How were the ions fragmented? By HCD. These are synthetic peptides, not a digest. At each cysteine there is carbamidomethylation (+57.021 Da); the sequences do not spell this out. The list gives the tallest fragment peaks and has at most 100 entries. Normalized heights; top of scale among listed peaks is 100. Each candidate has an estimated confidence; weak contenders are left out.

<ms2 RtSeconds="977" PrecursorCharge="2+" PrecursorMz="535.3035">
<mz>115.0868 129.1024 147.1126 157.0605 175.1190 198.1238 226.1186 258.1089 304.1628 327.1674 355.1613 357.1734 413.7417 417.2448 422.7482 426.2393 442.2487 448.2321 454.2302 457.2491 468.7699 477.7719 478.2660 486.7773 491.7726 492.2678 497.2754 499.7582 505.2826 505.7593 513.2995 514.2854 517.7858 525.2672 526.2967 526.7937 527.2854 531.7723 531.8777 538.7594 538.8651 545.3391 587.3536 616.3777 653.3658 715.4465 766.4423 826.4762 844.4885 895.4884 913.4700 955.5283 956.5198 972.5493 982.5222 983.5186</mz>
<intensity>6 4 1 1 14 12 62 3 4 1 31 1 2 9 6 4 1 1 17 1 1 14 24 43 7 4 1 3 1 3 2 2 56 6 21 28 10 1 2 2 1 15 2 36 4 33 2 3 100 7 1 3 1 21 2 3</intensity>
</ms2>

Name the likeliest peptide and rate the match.
PQEVAKIER, 0.99

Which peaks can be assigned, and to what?
y7	844.49
b2	226.12
y8++	486.78
y5	616.38
y6	715.45
b3	355.16
precursor-NH3++	526.79
y8-NH3++	478.27
precursor-H2O++	526.30
y8	972.55
b4	454.23
y4	545.34
y8-H2O++	477.77
y1	175.12
a2	198.12
y3	417.24
b8	895.49
y7++	422.75
b5	525.27
y2	304.16
b6	653.37
y7-H2O	826.48
y8-NH3	955.53
internal QE	258.11
b7	766.44
y7-H2O++	413.74
a3	327.17
a5	497.28

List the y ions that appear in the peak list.
y1, y2, y3, y4, y5, y6, y7 and y8.

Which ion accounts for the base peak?
The peak at m/z 844.4885 is assigned to y7, which represents the last 7 residues (EVAKIER), charge 1+.

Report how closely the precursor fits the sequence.
Computed m/z 535.3037, giving -0.3 ppm error.